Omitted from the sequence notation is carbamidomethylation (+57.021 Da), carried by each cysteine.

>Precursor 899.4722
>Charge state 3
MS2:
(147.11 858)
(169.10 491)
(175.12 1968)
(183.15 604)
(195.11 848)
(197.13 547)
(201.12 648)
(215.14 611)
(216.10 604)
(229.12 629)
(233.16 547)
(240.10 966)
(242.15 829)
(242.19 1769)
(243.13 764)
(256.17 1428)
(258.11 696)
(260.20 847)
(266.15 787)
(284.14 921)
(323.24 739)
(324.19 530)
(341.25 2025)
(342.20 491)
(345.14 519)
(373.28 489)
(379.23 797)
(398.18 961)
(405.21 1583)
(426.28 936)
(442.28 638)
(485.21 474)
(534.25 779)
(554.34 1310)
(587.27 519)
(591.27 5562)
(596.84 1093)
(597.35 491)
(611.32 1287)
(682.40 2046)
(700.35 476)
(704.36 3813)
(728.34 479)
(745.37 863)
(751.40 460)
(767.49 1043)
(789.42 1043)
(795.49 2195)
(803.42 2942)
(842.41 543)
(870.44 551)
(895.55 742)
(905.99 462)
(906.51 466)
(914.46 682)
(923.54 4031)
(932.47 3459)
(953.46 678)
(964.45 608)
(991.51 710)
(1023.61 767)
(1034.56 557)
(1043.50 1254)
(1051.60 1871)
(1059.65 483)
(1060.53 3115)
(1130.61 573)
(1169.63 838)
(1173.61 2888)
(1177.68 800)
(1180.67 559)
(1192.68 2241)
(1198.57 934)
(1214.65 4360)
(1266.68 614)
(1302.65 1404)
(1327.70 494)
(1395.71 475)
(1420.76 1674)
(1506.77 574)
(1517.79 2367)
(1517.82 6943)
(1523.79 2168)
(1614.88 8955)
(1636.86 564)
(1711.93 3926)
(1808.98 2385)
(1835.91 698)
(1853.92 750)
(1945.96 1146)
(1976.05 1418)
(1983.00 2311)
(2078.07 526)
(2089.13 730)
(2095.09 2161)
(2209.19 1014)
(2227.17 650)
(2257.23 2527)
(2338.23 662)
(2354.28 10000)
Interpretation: RGVLQQLQQQSQELQEVLGETER (99%)
PTMs: none
Elemental formula: C112H190N36O41
Error: +2.2 ppm
Cleavages seen: 16 of 22
Protein match: V-type proton ATPase subunit a (Tcirg1, G3I3X8)
Position in protein: 255-277
Precursor neutral mass: 2695.395 Da
Order not shown by the fragments: R1-L4, Q10-Q12, T21-E22
Interpreted peaks:
175.12: y1
342.20: int(EVL)
345.14: int(SQE)
405.21: y3
426.28: b4
534.25: y4
554.34: b5
591.27: y5
682.40: b6
704.36: y6
767.49: a7
795.49: b7
803.42: y7
895.55: a8
906.51: b8-NH3
914.46: y8-H2O
923.54: b8
932.47: y8
1023.61: a9
1043.50: y9-NH3
1051.60: b9
1060.53: y9
1173.61: y10
1302.65: y11
1506.77: b13-NH3
1523.79: b13

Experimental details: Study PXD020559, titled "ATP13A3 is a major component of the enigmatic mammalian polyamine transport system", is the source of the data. The sample was taken from Cricetulus griseus. Sample conditions: strain: CHO cells; material: cells; extract: membrane fraction. The protease used was trypsin. These spectra were measured on Q Exactive HF. Peaks come from MaxQuant's processed lists, in which most multiply charged fragments are given as 1+.